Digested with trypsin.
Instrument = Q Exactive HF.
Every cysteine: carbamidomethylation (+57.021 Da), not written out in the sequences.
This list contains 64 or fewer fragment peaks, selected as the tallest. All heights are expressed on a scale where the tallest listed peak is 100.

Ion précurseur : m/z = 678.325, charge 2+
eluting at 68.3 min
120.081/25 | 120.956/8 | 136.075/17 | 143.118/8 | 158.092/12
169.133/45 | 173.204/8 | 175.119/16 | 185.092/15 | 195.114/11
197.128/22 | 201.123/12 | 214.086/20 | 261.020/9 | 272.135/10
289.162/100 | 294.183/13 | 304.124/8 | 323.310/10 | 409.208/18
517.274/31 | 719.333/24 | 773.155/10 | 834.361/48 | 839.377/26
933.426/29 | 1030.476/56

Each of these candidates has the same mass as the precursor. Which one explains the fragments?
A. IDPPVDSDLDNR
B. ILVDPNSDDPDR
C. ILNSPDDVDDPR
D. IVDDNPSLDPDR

Best fit: A

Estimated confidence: very strong, 99%
Peak annotations: 175.119 = y1, 289.162 = y2, 517.274 = y4, 719.333 = y6, 834.361 = y7, 933.426 = y8, 1030.476 = y9, 839.377 = b8, 158.092 = y1-NH3, 272.135 = y2-NH3, 201.123 = a2, 169.133 = int(PV-CO), 195.114 = int(PP), 197.128 = int(PV), 294.183 = int(PPV), 409.208 = int(DPPV)